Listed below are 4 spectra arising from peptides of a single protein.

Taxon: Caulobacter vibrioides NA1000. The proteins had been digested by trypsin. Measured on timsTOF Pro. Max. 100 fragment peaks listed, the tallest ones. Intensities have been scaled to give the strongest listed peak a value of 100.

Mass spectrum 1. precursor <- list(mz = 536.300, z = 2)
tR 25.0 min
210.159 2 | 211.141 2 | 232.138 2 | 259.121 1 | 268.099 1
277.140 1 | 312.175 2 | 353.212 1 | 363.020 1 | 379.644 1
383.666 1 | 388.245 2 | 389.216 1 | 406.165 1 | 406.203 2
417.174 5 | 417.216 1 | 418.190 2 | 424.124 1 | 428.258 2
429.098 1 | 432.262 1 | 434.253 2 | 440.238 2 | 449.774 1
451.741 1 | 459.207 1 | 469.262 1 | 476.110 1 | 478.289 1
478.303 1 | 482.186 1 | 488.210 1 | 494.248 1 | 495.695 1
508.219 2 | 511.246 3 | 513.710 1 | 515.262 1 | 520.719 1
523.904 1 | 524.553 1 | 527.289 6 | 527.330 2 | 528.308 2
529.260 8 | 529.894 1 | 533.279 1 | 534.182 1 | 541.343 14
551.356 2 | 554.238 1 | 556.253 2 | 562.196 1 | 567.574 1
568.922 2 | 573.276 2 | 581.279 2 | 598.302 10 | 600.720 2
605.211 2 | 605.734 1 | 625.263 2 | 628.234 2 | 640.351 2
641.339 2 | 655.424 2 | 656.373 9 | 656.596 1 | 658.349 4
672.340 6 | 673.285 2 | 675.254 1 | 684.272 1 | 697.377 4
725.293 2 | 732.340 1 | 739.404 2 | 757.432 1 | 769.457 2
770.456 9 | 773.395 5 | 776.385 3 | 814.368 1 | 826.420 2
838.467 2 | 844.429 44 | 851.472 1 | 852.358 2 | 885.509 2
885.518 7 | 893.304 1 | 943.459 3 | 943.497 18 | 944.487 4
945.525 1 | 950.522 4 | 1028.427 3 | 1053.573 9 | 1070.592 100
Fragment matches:
417.174: y3 +PDW
573.276: y4 +R
672.340: y5 +V
773.395: y6 +T
844.429: y7 +A
943.497: y8 +V
655.424: b6
434.253: b8^2 +PD
556.253: y4-NH3
826.420: y7-H2O
210.159: b2-H2O
211.141: b2-NH3
527.289: precursor-H2O^2
428.258: int ATVR
Putative IDs: {"KVATVRPDW": 0.99}

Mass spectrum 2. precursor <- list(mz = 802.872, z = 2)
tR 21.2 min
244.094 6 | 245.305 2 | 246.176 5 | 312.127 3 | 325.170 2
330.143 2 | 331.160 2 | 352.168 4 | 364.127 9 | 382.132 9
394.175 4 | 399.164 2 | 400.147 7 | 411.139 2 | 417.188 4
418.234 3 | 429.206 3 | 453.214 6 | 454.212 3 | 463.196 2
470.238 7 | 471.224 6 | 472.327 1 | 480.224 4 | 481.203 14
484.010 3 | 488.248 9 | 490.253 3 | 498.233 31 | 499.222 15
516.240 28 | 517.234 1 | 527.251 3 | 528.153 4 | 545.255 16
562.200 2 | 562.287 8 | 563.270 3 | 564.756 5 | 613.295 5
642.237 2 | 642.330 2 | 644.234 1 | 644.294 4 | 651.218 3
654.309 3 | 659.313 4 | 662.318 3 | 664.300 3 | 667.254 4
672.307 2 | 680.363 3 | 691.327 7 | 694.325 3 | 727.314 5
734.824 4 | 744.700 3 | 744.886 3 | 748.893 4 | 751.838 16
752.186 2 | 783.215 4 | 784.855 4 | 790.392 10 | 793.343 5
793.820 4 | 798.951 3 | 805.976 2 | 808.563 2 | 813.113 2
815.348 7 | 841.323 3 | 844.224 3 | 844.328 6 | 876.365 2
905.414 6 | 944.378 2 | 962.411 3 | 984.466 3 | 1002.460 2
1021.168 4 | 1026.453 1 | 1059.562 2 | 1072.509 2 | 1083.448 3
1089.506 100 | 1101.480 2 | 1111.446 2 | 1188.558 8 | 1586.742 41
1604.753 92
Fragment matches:
246.176: y2 +VK
418.234: y4 +GD
562.287: y6 +GS
691.327: y7 +E
790.392: y8 +V
905.414: y9 +D
453.214: y9^2
1089.506: y11 +PS
545.255: y11^2
1188.558: y12 +V
330.143: b4
516.240: b6 +SV
613.295: b7 +P
815.348: b9 +SD
312.127: b4-H2O
399.164: b5-H2O
400.147: b5-NH3
498.233: b6-H2O
499.222: b6-NH3
1026.453: b11-NH3
1083.448: b12-NH3
488.248: a6
331.160: int GSSV
Putative IDs: {"QGGSSVPSDVEGSGDVK": 0.99}

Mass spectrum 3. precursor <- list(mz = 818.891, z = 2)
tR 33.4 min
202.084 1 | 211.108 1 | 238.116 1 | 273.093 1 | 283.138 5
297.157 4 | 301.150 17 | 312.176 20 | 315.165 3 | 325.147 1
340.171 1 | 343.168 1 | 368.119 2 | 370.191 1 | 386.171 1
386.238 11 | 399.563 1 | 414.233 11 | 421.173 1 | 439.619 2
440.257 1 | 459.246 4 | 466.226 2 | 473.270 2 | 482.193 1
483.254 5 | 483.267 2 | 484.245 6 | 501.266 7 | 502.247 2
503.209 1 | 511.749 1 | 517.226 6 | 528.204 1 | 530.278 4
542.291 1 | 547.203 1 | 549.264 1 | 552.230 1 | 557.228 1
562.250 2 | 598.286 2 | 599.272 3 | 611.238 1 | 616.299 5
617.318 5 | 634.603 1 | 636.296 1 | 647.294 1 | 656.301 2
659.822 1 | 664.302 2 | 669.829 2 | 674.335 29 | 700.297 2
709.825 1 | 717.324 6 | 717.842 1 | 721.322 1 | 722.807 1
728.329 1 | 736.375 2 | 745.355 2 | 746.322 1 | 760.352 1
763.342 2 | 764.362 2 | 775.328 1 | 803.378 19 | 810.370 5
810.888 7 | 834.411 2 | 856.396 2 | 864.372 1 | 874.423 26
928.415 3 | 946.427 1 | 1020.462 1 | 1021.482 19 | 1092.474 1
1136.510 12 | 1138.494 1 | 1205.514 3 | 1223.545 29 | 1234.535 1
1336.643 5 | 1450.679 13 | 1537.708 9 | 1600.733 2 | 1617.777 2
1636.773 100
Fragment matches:
312.176: y2 +HR
459.246: y3 +F
530.278: y4 +A
617.318: y5 +S
674.335: y6 +G
803.378: y7 +E
874.423: y8 +A
1021.482: y9 +F
1136.510: y10 +D
1223.545: y11 +S
1336.643: y12 +L
1450.679: y13 +N
1537.708: y14 +S
301.150: b3 +VSN
414.233: b4 +L
501.266: b5 +S
616.299: b6 +D
834.411: b8 +FA
1020.462: b10 +EG
856.396: y8-H2O
502.247: y9-H2O^2
1205.514: y11-H2O
659.822: y12-H2O^2
717.324: y13-NH3^2
760.352: y14-H2O^2
283.138: b3-H2O
483.254: b5-H2O
484.245: b5-NH3
598.286: b6-H2O
599.272: b6-NH3
745.355: b7-H2O
746.322: b7-NH3
946.427: b9-NH3
386.238: a4
473.270: a5
810.370: precursor-NH3^2
1636.773: precursor
202.084: int SN
297.157: int SNL-H2O
315.165: int SNL
421.173: int SDFA
Putative IDs: {"VSNLSDFAEGSAFHR": 0.99}

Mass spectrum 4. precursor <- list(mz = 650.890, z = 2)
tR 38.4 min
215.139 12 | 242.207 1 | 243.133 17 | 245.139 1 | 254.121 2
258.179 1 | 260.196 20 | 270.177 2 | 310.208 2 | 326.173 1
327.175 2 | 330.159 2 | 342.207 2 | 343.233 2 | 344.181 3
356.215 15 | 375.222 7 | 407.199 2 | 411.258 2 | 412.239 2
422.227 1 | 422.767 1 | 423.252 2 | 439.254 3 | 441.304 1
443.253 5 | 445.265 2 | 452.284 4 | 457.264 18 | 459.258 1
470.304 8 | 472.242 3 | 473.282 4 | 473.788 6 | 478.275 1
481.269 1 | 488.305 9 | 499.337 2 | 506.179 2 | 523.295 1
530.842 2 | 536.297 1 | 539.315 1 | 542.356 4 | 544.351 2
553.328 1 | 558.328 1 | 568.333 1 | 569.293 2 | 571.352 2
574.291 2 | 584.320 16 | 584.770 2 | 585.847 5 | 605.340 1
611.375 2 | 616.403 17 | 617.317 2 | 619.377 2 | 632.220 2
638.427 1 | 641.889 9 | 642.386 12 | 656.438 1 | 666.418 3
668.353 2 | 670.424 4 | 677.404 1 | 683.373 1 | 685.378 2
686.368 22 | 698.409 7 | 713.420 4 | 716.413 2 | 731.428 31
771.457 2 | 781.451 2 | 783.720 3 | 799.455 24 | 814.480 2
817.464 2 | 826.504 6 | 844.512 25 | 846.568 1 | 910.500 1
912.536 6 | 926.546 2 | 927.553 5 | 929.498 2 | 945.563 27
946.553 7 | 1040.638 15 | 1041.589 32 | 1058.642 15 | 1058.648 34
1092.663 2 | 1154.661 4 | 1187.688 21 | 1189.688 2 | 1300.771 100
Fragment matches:
260.196: y2 +IK
375.222: y3 +D
488.305: y4 +L
616.403: y5 +K
731.428: y6 +D
844.512: y7 +L
945.563: y8 +T
473.282: y8^2
1058.648: y9 +L
1187.688: y10 +E
243.133: b2 +LE
356.215: b3 +L
457.264: b4 +T
685.378: b6 +LD
926.546: b8 +KL
1041.589: b9 +D
1154.661: b10 +I
713.420: y6-H2O
826.504: y7-H2O
927.553: y8-H2O
1040.638: y9-H2O
439.254: b4-H2O
215.139: a2
641.889: precursor-H2O^2
1300.771: precursor
326.173: int ELT-H2O
344.181: int ELT
472.242: int DKLD
642.386: precursor-H2O^2 M+1
Putative IDs: {"LELTLDKLDIK": 0.99}

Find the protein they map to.
2-oxoglutarate dehydrogenase E1 component (sucA, A0A0H3C4B5).

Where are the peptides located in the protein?
KVATVRPDW (71-79), QGGSSVPSDVEGSGDVK (316-332), VSNLSDFAEGSAFHR (830-844), LELTLDKLDIK (941-951).

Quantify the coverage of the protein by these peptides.
52 of its 987 residues (5%).